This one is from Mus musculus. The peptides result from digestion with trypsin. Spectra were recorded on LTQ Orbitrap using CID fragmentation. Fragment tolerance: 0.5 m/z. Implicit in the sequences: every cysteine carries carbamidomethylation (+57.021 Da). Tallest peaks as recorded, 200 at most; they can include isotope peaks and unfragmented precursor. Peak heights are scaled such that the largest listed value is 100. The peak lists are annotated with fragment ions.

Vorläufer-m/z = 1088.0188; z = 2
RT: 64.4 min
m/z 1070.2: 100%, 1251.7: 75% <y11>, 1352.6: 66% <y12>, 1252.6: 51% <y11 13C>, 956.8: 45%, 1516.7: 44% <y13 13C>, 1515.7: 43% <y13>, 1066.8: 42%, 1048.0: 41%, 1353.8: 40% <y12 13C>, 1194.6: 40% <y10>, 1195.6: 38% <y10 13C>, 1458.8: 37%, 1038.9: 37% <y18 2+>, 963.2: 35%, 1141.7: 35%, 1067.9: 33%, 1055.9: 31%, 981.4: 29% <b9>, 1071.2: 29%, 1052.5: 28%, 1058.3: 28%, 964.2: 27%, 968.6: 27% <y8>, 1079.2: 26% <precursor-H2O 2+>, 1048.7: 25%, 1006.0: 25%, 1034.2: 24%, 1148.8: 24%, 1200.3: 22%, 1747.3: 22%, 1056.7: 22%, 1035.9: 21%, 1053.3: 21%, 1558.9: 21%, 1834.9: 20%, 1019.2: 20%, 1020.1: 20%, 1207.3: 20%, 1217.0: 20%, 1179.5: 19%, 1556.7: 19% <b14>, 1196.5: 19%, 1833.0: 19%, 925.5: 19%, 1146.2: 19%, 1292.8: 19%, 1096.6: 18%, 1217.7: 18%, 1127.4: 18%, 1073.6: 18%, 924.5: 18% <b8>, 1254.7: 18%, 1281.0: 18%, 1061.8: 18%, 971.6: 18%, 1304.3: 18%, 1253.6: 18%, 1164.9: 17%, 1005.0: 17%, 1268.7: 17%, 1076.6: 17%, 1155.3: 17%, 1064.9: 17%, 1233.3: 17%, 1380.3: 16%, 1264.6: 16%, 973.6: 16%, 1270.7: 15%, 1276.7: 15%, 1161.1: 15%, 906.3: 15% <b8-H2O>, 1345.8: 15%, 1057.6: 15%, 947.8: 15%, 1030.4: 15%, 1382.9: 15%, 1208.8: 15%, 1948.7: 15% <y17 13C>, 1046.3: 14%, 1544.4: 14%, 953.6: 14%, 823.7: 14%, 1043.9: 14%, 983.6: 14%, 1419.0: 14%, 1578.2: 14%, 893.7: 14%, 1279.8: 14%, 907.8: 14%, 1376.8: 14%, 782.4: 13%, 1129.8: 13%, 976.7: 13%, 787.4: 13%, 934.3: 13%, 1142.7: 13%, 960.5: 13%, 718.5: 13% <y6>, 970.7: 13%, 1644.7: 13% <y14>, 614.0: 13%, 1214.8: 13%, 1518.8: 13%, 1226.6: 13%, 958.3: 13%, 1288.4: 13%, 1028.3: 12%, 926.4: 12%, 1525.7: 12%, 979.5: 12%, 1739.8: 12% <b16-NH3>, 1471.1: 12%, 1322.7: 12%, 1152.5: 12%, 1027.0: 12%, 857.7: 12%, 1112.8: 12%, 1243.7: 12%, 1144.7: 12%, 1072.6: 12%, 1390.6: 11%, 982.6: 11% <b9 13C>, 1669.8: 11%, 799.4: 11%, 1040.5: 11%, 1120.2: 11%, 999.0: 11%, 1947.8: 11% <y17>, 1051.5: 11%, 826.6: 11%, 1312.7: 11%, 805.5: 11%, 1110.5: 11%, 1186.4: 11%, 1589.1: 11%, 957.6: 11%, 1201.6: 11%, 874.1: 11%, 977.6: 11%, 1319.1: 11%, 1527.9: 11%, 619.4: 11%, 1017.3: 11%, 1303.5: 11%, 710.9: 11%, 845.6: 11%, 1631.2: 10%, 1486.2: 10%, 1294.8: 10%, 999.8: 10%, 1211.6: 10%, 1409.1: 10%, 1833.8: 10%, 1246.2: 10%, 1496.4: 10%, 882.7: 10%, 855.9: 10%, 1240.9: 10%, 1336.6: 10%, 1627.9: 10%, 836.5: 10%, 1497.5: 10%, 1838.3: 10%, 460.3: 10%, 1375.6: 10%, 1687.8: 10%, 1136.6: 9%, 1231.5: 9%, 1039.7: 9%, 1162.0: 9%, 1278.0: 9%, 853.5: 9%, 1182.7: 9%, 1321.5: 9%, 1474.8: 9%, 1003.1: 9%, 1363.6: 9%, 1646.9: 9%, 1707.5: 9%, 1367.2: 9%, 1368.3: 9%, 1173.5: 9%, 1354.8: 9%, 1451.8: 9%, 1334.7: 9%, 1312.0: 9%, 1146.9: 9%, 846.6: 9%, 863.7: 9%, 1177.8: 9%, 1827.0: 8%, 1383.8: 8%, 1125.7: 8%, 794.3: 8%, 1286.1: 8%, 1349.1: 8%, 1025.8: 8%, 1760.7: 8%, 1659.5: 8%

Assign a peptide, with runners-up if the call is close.
VKDSTEYTGPESYVAEMIR
Posterior probability: 0.99

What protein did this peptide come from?
Inositol 1,4,5-trisphosphate-gated calcium channel ITPR1 (Itpr1, P11881), residues 2649 to 2667.

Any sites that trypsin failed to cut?
It contains 1, located after K2.

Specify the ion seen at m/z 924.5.
m/z 924.5 is b8: the first 8 residues (VKDSTEYT), charge 1+.

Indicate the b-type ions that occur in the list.
b8, b9 and b14.